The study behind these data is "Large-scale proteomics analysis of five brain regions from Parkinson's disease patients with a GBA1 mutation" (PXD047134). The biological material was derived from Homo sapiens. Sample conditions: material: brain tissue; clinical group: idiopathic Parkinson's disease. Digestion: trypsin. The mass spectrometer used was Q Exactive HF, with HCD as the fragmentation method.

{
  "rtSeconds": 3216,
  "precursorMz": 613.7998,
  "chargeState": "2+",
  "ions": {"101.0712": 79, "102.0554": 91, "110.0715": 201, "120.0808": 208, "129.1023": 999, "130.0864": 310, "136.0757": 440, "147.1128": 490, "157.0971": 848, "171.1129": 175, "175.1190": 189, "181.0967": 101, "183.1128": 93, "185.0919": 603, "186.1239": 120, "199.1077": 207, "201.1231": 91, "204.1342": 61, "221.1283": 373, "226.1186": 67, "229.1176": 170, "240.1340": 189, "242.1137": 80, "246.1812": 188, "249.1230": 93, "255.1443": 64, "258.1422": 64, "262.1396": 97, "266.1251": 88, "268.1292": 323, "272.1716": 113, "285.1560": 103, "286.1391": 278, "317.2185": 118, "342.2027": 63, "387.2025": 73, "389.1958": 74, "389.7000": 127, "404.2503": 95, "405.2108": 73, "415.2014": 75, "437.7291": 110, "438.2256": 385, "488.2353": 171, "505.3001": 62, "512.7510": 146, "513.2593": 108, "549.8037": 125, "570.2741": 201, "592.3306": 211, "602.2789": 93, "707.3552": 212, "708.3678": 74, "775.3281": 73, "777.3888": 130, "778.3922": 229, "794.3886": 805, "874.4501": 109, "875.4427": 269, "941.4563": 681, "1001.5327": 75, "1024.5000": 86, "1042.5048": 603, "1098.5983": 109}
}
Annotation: 129.1023 y1-18; 157.0971 a2; 794.3886 y8; 941.4563 y9; 1042.5048 y10; 185.0919 b2; 147.1128 y1; 221.1283 int TF-28; 268.1292 b3-18; 130.0864 y1-17; 286.1391 b3; 707.3552 y7; 592.3306 y6; 120.0808 F immonium; 199.1077 int PT; 246.1812 y2; 171.1129 int AV; 512.7510 y10-18(2+); 317.2185 y3; 181.0967 int PT-18; 404.2503 y4; 249.1230 int TF; 1024.5000 y10-18; 415.2014 b4-18; 258.1422 a3; 505.3001 y5
Peptide matches: {"SPTFSDSTSAVK": "almost certain"}
Mods: none
Formula: C52H83N13O21
Bond coverage: 10 of 11
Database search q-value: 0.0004
Organism: Homo sapiens
Neutral mass: 1225.585 Da
Specificity: one end was not made by the enzyme